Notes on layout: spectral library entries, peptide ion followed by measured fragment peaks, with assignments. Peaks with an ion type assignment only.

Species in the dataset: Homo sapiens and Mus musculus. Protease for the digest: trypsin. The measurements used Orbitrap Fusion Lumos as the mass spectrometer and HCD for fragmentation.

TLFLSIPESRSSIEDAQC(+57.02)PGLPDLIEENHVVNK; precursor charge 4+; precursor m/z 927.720
155.082 : 9% "int PG"
187.144 : 68% "a2"
215.139 : 45% "b2"
261.158 : 19% "y2"
268.166 : 9% "int PGL"
315.113 : 12% "int C(+57.02)PG"
326.172 : 8% "int LPD"
330.182 : 17% "int FLS-H2O"
348.193 : 10% "int FLS"
360.225 : 9% "y3"
362.208 : 41% "b3"
428.197 : 7% "int C(+57.02)PGL"
475.293 : 6% "b4"
544.315 : 23% "b5-H2O"
562.325 : 7% "b5"
596.353 : 5% "y5"
657.399 : 7% "b6-H2O"
703.869 : 36% "y12 2+"
710.396 : 6% "y6"
837.448 : 38% "y15 2+"
839.439 : 9% "y7"
917.464 : 9% "y16 2+"
917.965 : 12% "y16 2+ 13C"
968.481 : 20% "y8"
1011.827 : 7% "y27 3+"
1012.160 : 19% "y27 3+ 13C"
1081.565 : 13% "y9"
1194.650 : 10% "y10"
1309.676 : 5% "y11"
1389.709 : 12% "y12-NH3"
1406.730 : 100% "y12"
1673.884 : 25% "y15"
1674.889 : 28% "y15 13C"
Chance of being right: 0.99

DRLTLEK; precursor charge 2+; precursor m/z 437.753
147.113 : 72% "y1"
255.109 : 7% "b2-NH3"
258.145 : 35% "y2-H2O"
272.136 : 6% "b2"
276.156 : 21% "y2"
344.182 : 5% "int TLE"
380.240 : 36% "y6 2+"
385.219 : 4% "b3"
389.239 : 11% "y3"
428.748 : 8% "precursor-H2O 2+"
429.240 : 7% "precursor-NH3 2+"
486.267 : 28% "b4"
490.287 : 33% "y4"
571.356 : 26% "a5"
599.351 : 73% "b5"
603.370 : 5% "y5"
700.399 : 36% "a6"
728.393 : 100% "b6"
Chance of being right: 0.99